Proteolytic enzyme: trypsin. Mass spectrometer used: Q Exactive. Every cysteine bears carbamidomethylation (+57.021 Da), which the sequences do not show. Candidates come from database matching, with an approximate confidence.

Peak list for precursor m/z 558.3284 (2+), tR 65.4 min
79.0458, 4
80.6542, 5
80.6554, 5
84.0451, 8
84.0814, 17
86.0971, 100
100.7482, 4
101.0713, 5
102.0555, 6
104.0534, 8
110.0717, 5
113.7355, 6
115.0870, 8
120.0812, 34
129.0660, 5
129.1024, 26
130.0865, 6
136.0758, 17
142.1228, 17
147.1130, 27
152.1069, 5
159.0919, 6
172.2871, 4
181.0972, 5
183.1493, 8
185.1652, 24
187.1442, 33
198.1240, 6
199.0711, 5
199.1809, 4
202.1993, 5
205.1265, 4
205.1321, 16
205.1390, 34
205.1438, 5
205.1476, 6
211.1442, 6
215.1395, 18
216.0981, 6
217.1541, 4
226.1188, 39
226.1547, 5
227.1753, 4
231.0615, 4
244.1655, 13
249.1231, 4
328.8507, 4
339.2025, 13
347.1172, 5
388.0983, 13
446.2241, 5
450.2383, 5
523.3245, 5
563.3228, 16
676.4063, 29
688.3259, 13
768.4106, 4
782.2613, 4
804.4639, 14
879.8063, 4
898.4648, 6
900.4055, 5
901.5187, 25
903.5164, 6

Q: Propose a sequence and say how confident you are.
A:
#1 LTPQILATMK, high

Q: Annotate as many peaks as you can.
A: imm. Q-NH3 at 84.0451, imm. K-NH3 at 84.0814, imm. L/I at 86.0971, imm. Q at 101.0713, imm. M at 104.0534, y1-H2O at 129.1024, y1-NH3 at 130.0865, y1 at 147.1130, a2 at 187.1442, b2 at 215.1395, internal PQI at 339.2025, y4 at 450.2383, internal PQILA at 523.3245, y5 at 563.3228, y6 at 676.4063, y7 at 804.4639, y8 at 901.5187

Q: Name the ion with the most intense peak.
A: m/z 86.0971 is labelled imm. L/I, which refers to the immonium ion of leucine or isoleucine.

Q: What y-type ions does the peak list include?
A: y1, y4, y5, y6, y7 and y8.

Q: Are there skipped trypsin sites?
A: Missed cleavages: none.

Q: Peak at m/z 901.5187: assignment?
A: The ion at m/z 901.5187 is y8, corresponding to the last 8 residues (PQILATMK), charge 1+.